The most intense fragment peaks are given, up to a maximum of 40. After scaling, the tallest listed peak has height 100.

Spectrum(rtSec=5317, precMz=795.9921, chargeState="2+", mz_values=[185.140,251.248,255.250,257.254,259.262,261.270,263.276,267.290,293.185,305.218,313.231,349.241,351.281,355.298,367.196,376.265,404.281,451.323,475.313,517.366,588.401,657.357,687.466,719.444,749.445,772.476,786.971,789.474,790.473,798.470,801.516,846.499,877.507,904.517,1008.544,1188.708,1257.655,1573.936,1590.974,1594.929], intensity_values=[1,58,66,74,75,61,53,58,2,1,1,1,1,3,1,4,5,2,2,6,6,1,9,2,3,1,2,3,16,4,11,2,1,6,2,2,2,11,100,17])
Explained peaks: 404.28: b1 | 451.32: y1 | 517.37: b2 | 588.40: b3 | 687.47: b4 | 790.47: y4 | 801.52: b5 | 904.52: y5 | 1590.97: precursor
Peptide call: (+304.21)-VLAVNPQNK(+304.21) 0.90
Modifications: a TMTpro tag on the N-terminus and a TMTpro tag on K9; Formula: C59[13C]14H125N15[15N]4O19; Precursor mass error: -3.4 ppm; Explained intensity: 24%; Order taken from the database: P6-N8

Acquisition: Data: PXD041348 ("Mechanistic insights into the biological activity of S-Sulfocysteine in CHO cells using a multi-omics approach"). Source species: Cricetulus griseus. Recorded for this sample: run type: fraction series; strain: CHO-K1 GS; material: cells; extract: tryptic peptides, high pH reversed-phase fraction; fraction: fraction 4. The protein sample was treated with trypsin for digestion. Spectra were acquired on timsTOF Pro.